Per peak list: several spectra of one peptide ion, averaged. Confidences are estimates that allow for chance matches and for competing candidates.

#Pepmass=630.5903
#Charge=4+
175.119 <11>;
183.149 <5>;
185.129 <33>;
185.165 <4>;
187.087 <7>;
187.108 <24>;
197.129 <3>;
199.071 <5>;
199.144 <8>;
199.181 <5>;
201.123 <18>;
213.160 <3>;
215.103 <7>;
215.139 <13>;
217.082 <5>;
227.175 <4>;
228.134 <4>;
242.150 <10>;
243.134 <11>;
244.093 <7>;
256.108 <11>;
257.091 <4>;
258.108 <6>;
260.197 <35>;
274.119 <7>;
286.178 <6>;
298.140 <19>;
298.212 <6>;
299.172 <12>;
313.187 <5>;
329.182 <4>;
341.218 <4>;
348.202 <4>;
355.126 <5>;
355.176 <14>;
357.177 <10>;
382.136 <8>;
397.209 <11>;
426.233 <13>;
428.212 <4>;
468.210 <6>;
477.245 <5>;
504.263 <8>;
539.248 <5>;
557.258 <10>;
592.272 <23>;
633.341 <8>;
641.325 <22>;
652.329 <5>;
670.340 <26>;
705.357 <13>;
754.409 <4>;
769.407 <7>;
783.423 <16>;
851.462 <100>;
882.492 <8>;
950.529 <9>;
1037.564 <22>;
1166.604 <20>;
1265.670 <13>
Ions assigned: 260.20 [y2 +IK], 504.26 [y4 +ED], 641.33 [y5 +H], 754.41 [y6 +I], 851.46 [y7 +P], 426.23 [y7++], 950.53 [y8 +V], 1037.56 [y9 +S], 1166.60 [y10 +E], 1265.67 [y11 +V], 633.34 [y11++], 185.13 [b2 +AI], 298.21 [b3 +I], 670.34 [b7], 783.42 [b8 +L], 882.49 [b9 +V], 652.33 [b7-H2O], 185.17 [internal LV-CO], 187.11 [internal SV], 197.13 [internal VP], 199.07 [internal ES-H2O], 199.14 [internal VV], 199.18 [internal II-CO], 213.16 [internal LV], 215.14 [internal IE-CO], 217.08 [internal ES], 227.18 [internal II], 242.15 [internal AGL], 243.13 [internal IE], 244.09 [internal DAG], 256.11 [internal WS-H2O], 274.12 [internal WS], 286.18 [internal SVV], 341.22 [internal AGLV], 348.20 [internal PIH], 357.18 [internal DAGL], 382.14 [internal HED], 477.25 [internal PIHE], 592.27 [internal PIHED], 705.36 [internal PIHEDI]
What it could be:
- AIIEDAGLVWSVVESVPIHEDIK - 99%
Modifications: none | Chemical formula: C115H183N27O36 | Calculated monoisotopic mass: 2518.3319 Da | Explained intensity: 77% | Protein match: Mannonate dehydratase (uxuA, P24215) | Protein positions: 50-72 | Organism: Escherichia coli | Order not fixed by the main ion series: A1-I2, E4-G7, W10-V12, E20-D21, I22-K23

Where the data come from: Material from Escherichia coli was analysed. The experiment used HCD for fragmentation.